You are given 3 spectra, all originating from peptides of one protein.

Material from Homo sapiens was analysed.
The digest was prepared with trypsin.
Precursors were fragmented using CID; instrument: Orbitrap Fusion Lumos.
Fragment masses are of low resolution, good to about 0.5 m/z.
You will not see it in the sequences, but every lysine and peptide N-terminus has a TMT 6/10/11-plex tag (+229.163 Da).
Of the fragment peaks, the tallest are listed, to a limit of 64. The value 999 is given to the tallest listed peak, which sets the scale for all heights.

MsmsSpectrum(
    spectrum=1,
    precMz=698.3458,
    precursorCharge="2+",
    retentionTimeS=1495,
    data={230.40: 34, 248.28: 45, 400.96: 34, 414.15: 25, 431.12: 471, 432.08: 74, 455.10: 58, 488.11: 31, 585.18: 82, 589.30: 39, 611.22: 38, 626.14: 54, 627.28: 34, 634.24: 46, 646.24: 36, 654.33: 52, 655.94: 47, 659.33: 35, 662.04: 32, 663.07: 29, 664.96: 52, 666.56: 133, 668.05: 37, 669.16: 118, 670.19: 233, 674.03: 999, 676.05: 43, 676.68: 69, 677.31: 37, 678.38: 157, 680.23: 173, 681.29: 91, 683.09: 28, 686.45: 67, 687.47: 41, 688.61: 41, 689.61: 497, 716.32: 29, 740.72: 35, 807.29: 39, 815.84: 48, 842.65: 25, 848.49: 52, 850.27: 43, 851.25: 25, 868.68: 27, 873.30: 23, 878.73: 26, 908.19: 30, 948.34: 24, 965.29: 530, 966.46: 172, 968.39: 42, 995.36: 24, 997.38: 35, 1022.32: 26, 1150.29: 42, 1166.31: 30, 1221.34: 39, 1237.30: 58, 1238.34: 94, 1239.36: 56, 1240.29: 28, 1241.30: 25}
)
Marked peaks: y4-NH3+ 414.15 | y4+ 431.12 | y4+ isotope 432.08 | b4+ 589.30 | b5+ 646.24 | b6-NH3+ 686.45 | precursor-H2O++ 689.61 | y8+ 807.29 | b8-NH3+ 948.34 | b8+ 965.29 | b8+ isotope 966.46 | y10+ 995.36
Putative IDs:
1) GNSTGGFDGQAR: 99%

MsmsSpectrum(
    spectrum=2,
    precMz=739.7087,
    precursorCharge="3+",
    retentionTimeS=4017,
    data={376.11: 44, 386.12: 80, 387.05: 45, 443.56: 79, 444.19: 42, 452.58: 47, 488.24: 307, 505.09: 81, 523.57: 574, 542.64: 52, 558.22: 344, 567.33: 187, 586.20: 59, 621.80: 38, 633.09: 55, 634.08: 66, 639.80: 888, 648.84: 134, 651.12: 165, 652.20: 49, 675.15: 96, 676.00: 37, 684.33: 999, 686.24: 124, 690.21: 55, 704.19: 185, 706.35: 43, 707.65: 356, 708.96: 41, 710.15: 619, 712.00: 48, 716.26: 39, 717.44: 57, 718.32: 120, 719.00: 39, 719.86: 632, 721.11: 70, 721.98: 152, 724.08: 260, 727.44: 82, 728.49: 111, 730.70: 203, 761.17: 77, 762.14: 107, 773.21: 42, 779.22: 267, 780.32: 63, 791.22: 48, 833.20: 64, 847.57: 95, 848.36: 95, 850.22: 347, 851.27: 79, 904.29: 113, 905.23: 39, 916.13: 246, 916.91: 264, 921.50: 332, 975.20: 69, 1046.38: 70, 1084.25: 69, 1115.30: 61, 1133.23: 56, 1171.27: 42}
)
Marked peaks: y4+ 386.12 | b8++ 488.24 | y5-H2O+ 505.09 | y10++ 542.64 | b10-H2O++ 558.22 | b10++ 567.33 | y11++ 586.20 | y12++ 621.80 | y6-NH3+ 634.08 | b11-H2O++ 639.80 | b11++ 648.84 | y6+ 651.12 | y6+ isotope 652.20 | b12-H2O++ 675.15 | b12++ 684.33 | b5-H2O+ 686.24 | b5+ 704.19 | b13++ 719.86 | y7-H2O+ 761.17 | y7-NH3+ 762.14 | b6-H2O+ 773.21 | y7+ 779.22 | y7+ isotope 780.32 | b6+ 791.22 | y8-NH3+ 833.20 | b15++ 847.57 | y8+ 850.22 | y8+ isotope 851.27 | b7+ 904.29 | b7+ isotope 905.23 | b16++ 916.91 | b9+ 1046.38
Putative IDs:
1) TQSSASLAASYAAQQHPQAA: 99%

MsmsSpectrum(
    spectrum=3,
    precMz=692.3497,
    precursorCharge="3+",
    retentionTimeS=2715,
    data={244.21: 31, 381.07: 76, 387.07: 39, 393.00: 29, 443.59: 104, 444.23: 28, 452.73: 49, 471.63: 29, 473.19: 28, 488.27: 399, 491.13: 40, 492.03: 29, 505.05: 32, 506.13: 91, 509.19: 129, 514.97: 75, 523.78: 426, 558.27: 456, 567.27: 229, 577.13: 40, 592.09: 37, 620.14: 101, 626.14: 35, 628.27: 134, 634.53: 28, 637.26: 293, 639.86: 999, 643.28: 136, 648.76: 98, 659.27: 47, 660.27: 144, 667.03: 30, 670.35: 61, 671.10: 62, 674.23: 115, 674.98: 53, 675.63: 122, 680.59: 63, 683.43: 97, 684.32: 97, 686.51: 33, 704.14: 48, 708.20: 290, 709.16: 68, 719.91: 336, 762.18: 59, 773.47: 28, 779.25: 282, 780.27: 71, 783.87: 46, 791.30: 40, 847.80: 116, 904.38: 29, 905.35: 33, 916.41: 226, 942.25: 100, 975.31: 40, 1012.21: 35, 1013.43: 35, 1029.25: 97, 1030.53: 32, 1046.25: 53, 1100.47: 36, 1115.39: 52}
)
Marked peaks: y2+ 244.21 | y3+ 381.07 | b8++ 488.27 | y4-H2O+ 491.13 | y9-H2O++ 506.13 | y4+ 509.19 | b9++ 523.78 | b10-H2O++ 558.27 | b10++ 567.27 | y5-NH3+ 620.14 | y5+ 637.26 | b11-H2O++ 639.86 | y12++ 643.28 | b11++ 648.76 | b5+ 704.14 | y6+ 708.20 | y6+ isotope 709.16 | b13++ 719.91 | y7+ 779.25 | y7+ isotope 780.27 | b14++ 783.87 | b6+ 791.30 | b15++ 847.80 | b7+ 904.38 | b16++ 916.41 | y8+ 942.25 | b8+ 975.31 | y9+ 1029.25 | y10+ 1100.47
Putative IDs:
1) TQSSASLAASYAAQQHPQ: 99%

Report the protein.
RNA-binding protein 14 (RBM14, Q96PK6).

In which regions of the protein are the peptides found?
GNSTGGFDGQAR (192-203), TQSSASLAASYAAQQHPQ (518-535), TQSSASLAASYAAQQHPQAA (518-537).

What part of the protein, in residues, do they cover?
Coverage by residue: 32 of 669 (5%).